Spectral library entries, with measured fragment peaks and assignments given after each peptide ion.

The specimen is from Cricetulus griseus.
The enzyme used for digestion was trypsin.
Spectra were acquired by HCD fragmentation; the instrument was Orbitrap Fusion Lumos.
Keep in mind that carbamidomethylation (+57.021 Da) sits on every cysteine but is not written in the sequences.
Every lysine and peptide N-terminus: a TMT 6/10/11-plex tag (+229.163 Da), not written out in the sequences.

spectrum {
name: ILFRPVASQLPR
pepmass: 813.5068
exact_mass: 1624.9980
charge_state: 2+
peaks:
- 140.082 (39)
- 158.092 (28) = y1-NH3+
- 169.133 (31)
- 175.119 (99) = y1+
- 178.256 (58)
- 178.263 (302)
- 212.139 (64)
- 230.170 (376) = whole tag
- 248.181 (56)
- 255.145 (202) = y2-NH3+
- 268.166 (27) = internal-PVA
- 272.172 (151) = y2+
- 315.260 (163) = a1+
- 343.255 (235) = b1+
- 420.270 (38)
- 456.338 (169) = b2+
- 565.867 (59)
- 570.383 (30)
- 596.341 (41) = internal-PVASQL
- 603.407 (82) = b3+
- 607.385 (215)
- 612.378 (62) = b9-H2O++
- 620.433 (29)
- 621.383 (289) = b9++
- 641.418 (40)
- 642.383 (28) = y11++
- 663.928 (166)
- 677.924 (113) = b10++
- 714.484 (34)
- 717.486 (89)
- 727.434 (30)
- 735.453 (47)
- 742.482 (203) = b4-NH3+
- 759.508 (64) = b4+
- 783.491 (101)
- 792.496 (103)
- 795.988 (49)
- 798.503 (35)
- 804.502 (68) = prec-H2O++
- 804.994 (999) = prec-NH3++
- 867.505 (381) = y8+
- 938.604 (54) = b6-NH3+
- 1006.580 (72) = y9-NH3+
- 1009.641 (52) = b7-NH3+
- 1096.672 (42) = b8-NH3+
- 1113.699 (63) = b8+
- 1130.725 (46)
- 1153.650 (94) = y10-NH3+
- 1213.763 (138) = a9+
- 1223.726 (36)
- 1224.729 (61) = b9-NH3+
- 1241.757 (148) = b9+
- 1266.733 (193) = y11-NH3+
- 1283.754 (28) = y11+
- 1326.847 (351) = a10+
- 1337.816 (30) = b10-NH3+
- 1354.842 (111) = b10+
- 1379.818 (54)
- 1411.851 (39)
- 1450.855 (60)
- 1451.862 (104)
- 1454.862 (175)
- 1468.916 (31)
- 1469.907 (106)
}
Probability correct: 99%

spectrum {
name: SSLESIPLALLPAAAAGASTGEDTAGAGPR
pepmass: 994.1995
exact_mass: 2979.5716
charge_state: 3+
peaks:
- 120.081 (148)
- 136.076 (155)
- 159.092 (68)
- 169.097 (51)
- 169.133 (52)
- 173.149 (56)
- 175.119 (183) = y1+
- 176.160 (47)
- 178.260 (363)
- 183.149 (79)
- 186.153 (75)
- 188.160 (68)
- 197.128 (58)
- 201.123 (40)
- 211.144 (84)
- 226.119 (54) = internal-AGP
- 230.170 (999) = whole tag
- 240.134 (82) = internal-PAA
- 244.093 (47)
- 248.181 (482)
- 282.181 (131) = internal-PLA
- 287.192 (44)
- 288.203 (64)
- 301.243 (39)
- 311.171 (42) = internal-PAAA
- 315.259 (107)
- 343.255 (200)
- 372.281 (54)
- 376.276 (304)
- 400.276 (71)
- 414.736 (46)
- 443.300 (55)
- 456.338 (142)
- 472.268 (65)
- 473.328 (63)
- 475.344 (102)
- 492.835 (52)
- 513.360 (43)
- 569.423 (92)
- 570.381 (61)
- 629.337 (120) = y7+
- 640.460 (51)
- 646.361 (69) = b4+
- 715.382 (83) = b5-H2O+
- 733.393 (239) = b5+
- 733.445 (59)
- 755.487 (101)
- 816.443 (41)
- 818.481 (44) = a6+
- 828.466 (113) = b6-H2O+
- 846.477 (391) = b6+
- 930.428 (57) = y10+
- 1031.474 (55) = y11+
- 1056.613 (53) = b8+
- 1078.563 (59)
- 1118.506 (77) = y12+
- 1127.652 (113) = b9+
- 1189.547 (45) = y13+
- 1240.732 (64) = b10+
- 1246.566 (141) = y14+
- 1317.604 (61) = y15+
- 1353.820 (48) = b11+
- 1388.638 (45) = y16+
- 1627.768 (170) = y19+
}
Probability correct: 99%